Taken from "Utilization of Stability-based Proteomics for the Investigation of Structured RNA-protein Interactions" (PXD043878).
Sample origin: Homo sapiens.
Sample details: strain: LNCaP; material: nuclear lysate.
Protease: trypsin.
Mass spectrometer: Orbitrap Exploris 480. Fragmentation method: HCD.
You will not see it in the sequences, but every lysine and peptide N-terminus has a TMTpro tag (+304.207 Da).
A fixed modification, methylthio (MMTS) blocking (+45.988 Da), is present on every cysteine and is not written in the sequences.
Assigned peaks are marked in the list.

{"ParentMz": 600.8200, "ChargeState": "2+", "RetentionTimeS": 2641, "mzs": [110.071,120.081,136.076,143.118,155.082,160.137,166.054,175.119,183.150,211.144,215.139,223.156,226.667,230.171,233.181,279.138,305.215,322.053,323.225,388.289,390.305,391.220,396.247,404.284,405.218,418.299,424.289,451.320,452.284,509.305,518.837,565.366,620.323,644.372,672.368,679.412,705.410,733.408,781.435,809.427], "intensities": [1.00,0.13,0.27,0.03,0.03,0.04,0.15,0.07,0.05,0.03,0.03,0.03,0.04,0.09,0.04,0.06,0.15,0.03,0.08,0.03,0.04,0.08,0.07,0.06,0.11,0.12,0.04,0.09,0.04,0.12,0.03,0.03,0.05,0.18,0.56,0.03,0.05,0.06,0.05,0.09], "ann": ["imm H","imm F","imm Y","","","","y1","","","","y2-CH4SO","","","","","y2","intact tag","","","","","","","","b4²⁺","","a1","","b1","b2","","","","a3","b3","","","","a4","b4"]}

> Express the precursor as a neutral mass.
In daltons, 1199.625, from (m/z − 1.00728) × 2.

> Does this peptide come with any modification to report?
Yes, it carries oxidation on M7.

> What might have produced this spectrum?
FGYHIIM[+15.9949] (prob. 99%)